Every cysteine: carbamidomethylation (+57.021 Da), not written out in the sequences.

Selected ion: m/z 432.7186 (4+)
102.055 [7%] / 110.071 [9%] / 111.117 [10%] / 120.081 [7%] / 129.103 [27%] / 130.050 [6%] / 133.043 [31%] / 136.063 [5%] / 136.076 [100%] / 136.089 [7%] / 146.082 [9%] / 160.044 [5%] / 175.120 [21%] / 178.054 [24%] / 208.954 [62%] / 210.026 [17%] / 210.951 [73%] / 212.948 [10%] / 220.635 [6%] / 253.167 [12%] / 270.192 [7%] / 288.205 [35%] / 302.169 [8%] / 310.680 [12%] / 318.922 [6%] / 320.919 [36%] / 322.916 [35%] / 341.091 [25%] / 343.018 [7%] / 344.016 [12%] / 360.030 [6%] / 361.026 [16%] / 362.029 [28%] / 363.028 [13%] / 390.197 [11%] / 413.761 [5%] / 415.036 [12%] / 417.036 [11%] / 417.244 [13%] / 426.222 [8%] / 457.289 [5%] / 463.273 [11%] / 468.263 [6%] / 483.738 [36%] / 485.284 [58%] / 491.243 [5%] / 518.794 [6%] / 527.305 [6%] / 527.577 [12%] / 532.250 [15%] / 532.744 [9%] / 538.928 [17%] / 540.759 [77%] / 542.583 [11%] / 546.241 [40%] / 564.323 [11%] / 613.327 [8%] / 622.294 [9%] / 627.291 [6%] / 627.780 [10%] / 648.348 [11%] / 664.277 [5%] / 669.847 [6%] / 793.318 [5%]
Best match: IRTNYNDRYDEIR (confidence 99%)
Modifications: none
Chemical formula: C73H114N24O25
Mass error: +3.8 ppm
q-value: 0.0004
From protein: Large ribosomal subunit protein eL8 (RPL7A, P62424)
Protein's organism: Homo sapiens
Neutral mass: 1726.845 Da
Order not shown by the fragments: T3-N4, R8-D10
Ions assigned: 175.120: y1, 288.205: y2, 417.244: y3, 426.222: y6++, 483.738: y7++, 540.759: y8++, 622.294: y9++, 538.928: y12+++, 270.192: b2, 485.284: b4, 648.348: b5, 532.250: y8-NH3++, 253.167: b2-NH3, 468.263: b4-NH3, 457.289: a4, 102.055: imm E, 136.076: imm Y

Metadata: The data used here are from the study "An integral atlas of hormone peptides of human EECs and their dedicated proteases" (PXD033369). The sample derives from Homo sapiens. Lysates: urea lysis, methanol/chloroform peptide extraction; supernatants acidified. Reduction/alkylation, Oasis HLB SPE. Nano-LC C18 (Poroshell 50 cm), 95 min gradient, Orbitrap Exploris 480 DDA, stepped HCD. Sample preparation did not include digestion with a protease. The instrument used was Orbitrap Exploris 480.